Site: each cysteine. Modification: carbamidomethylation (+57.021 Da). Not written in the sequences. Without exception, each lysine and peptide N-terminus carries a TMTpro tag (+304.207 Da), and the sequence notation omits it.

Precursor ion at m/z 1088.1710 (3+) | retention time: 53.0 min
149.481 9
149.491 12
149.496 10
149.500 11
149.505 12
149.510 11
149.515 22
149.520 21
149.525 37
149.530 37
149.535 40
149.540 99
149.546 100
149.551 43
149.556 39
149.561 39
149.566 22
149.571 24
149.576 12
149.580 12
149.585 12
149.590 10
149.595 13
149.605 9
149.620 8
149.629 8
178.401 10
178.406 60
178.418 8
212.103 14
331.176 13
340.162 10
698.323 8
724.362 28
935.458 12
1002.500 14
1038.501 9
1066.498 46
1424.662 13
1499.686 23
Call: SAGGM[Oxidation]PGGMPGGFPGGGAPPSGGASSGPTIEEVD, low
Neutral mass: 3261.491 Da
Annotated peaks: 724.362 b5 | 935.458 b8 | 1002.500 b9-CH4SO | 1038.501 a9 | 1066.498 b9 | 1424.662 b13 | 1499.686 y16

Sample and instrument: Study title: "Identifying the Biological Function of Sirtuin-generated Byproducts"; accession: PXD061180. Biological source: Homo sapiens. Recorded for this sample: strain: HCT116; material: cell lysate; extract: soluble fraction after 48-58 °C heat gradient; multiplexed treatments: water control, O-acetyl-ADP-ribose, ADP-ribose, nicotinamide, NAD, AMP (1 mM each). The peptides result from digestion with trypsin. Mass spectrometer: Orbitrap Fusion Lumos. Fragmentation method: HCD.